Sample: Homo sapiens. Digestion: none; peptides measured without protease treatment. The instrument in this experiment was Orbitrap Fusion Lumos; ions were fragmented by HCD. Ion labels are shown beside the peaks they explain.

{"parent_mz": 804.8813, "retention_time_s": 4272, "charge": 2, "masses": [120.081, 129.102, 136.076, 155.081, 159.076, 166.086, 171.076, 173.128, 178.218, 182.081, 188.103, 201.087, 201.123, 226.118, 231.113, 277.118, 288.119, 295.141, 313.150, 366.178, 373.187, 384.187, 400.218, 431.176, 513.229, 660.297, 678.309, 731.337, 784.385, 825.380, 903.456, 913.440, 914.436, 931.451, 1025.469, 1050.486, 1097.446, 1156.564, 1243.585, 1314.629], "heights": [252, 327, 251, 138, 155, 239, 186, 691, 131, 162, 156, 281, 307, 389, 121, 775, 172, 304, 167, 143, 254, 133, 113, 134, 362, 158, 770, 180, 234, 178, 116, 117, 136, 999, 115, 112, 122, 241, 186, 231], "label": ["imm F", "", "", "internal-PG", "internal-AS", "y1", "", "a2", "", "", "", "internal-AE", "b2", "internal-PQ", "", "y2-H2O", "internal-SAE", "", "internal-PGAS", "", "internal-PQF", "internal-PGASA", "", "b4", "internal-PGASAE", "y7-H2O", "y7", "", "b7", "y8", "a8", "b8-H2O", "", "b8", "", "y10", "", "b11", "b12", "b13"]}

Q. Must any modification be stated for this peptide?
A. No reportable modification.

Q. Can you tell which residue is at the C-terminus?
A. F (phenylalanine).

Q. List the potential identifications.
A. SLDDKPQFPGASAEF - near certain, 99%

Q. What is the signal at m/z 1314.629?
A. The signal at m/z 1314.629 corresponds to b13, namely the first 13 residues (SLDDKPQFPGASA), charge 1+.

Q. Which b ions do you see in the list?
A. b2, b4, b7, b8, b11, b12 and b13.